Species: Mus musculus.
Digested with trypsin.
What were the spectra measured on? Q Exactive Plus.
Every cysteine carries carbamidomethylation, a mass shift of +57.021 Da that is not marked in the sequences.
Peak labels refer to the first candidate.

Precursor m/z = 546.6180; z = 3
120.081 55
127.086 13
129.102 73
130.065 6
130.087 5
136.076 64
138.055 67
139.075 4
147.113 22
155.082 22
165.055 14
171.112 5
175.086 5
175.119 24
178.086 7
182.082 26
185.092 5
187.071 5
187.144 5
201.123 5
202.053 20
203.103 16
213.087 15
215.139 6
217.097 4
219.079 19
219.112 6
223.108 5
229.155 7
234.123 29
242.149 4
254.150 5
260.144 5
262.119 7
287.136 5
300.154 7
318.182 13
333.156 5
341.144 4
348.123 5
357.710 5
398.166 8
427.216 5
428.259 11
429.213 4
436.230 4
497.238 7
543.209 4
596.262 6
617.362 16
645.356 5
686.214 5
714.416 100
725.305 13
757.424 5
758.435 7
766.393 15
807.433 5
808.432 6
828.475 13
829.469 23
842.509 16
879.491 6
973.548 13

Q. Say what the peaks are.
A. 175.119 y1, 617.362 y5, 714.416 y6, 357.710 y6^2, 842.509 y7, 973.548 y8, 219.079 b2, 348.123 b3, 155.082 b2-CH4SO, 341.144 b4-CH4SO, 300.154 internal EGI, 318.182 internal GIF, 427.216 internal PSEL, 120.081 Imm-F

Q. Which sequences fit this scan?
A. AM(ox)EGIFMKPSELLR (confident)

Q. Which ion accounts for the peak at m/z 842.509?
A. The ion y7 accounts for m/z 842.509: the last 7 residues (KPSELLR), charge 1+.